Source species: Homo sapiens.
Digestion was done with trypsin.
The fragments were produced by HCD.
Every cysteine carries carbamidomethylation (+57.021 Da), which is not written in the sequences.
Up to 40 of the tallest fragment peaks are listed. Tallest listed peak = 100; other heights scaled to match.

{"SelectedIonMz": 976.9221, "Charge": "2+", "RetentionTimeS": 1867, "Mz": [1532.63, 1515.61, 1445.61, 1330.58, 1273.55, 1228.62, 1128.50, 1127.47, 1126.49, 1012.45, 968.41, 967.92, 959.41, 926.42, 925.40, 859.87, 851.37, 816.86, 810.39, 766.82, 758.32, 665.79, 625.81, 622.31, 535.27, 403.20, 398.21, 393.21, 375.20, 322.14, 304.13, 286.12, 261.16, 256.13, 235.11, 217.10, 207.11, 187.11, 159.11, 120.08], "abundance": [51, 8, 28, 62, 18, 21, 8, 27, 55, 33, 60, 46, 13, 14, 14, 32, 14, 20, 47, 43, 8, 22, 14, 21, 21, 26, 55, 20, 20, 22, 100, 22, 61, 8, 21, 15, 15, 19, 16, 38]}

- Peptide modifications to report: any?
  No.

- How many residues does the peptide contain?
  Length: 19 residues.

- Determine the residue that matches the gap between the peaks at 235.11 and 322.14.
  Observed difference: 87.03. Matching residue: serine (S). Residue mass: 87.03.

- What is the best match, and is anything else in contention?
  FSSVSDGFNSDSTSHHGGK
Posterior probability: 99%

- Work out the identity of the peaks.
  120.08: immonium F; 187.11: y2-NH3; 207.11: a2; 217.10: b2-H2O; 235.11: b2; 261.16: y3; 304.13: b3-H2O; 322.14: b3; 398.21: y4; 403.20: b4-H2O; 535.27: y5; 622.31: y6; 665.79: y13²⁺; 758.32: y15-NH3²⁺; 766.82: y15²⁺; 810.39: y8; 851.37: y17-NH3²⁺; 859.87: y17²⁺; 925.40: y9; 967.92: parent-H2O²⁺; 968.41: parent-NH3²⁺; 1012.45: y10; 1126.49: y11; 1273.55: y12; 1330.58: y13; 1445.61: y14; 1515.61: y15-NH3; 1532.63: y15

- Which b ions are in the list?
  b2 and b3.

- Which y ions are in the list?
  y3, y4, y5, y6, y8, y9, y10, y11, y12, y13, y14, y15 and y17.

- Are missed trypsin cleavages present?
  None present.